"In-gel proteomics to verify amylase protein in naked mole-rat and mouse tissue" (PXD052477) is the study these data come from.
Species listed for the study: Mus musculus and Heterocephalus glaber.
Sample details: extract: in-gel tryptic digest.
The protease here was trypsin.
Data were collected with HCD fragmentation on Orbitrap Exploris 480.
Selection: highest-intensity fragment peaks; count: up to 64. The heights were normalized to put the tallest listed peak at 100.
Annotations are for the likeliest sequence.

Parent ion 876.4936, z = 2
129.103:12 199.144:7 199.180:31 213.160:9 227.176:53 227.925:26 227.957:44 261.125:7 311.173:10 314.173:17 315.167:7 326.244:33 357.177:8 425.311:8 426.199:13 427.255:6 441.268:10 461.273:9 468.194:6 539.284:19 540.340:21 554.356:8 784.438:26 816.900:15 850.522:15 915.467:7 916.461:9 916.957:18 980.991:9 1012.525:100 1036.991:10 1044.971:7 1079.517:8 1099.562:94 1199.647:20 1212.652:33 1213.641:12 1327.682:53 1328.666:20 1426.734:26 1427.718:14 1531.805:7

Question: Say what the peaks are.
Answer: 784.44 y7, 915.47 y8 +M, 1012.53 y9 +P, 1099.56 y10 +S, 1212.65 y11 +I, 1327.68 y12 +D, 1426.73 y13 +V, 227.18 b2 +LI, 326.24 b3 +V, 425.31 b4 +V, 540.34 b5 +D, 199.18 a2, 199.14 int. VV, 213.16 int. IV, 314.17 int. VVD, 427.26 int. IVVD

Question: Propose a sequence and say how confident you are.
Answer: LIVVDISPMPQSSLPR (confident)

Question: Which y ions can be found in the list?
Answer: y7, y8, y9, y10, y11, y12 and y13.